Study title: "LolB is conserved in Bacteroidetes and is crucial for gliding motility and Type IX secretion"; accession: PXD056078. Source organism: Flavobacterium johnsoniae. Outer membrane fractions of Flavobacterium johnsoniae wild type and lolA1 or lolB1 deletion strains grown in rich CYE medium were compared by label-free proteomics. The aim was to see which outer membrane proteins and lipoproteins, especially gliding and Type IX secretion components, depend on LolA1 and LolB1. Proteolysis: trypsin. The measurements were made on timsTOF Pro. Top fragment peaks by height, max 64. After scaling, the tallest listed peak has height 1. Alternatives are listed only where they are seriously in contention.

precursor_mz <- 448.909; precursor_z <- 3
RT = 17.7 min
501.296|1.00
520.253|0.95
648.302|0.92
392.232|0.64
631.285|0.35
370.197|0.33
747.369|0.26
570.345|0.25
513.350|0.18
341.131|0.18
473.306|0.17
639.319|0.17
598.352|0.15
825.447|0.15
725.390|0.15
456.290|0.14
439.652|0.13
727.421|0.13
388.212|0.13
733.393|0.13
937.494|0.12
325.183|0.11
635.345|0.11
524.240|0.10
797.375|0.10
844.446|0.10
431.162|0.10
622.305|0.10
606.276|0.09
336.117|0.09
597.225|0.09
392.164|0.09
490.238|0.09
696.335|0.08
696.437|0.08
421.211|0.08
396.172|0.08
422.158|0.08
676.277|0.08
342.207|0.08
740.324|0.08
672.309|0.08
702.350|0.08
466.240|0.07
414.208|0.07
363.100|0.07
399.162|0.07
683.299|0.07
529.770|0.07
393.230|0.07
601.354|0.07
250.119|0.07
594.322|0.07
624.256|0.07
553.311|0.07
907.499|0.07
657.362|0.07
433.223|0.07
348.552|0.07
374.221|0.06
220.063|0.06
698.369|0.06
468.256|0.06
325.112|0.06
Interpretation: HIHLPVQSGSNR (confidence 99%)
Modified residues: none; Chemical formula: C57H93N21O17; Monoisotopic mass: 1343.7058 Da; Intensity explained: 43%; Bonds covered: 6 of 11; Protein: tRNA-2-methylthio-N(6)-dimethylallyladenosine synthase (miaB, A5FIU2); Location: 295-306; Protein's organism: Flavobacterium johnsoniae; Residues whose order the peaks leave open: H1-H3, G9-R12
Explained peaks: 370.197 (b3-H2O); 388.212 (b3); 414.208 (y8-NH3++); 433.223 (y4); 501.296 (b4); 520.253 (y5); 598.352 (b5); 631.285 (y6-NH3); 648.302 (y6); 747.369 (y7); 844.446 (y8)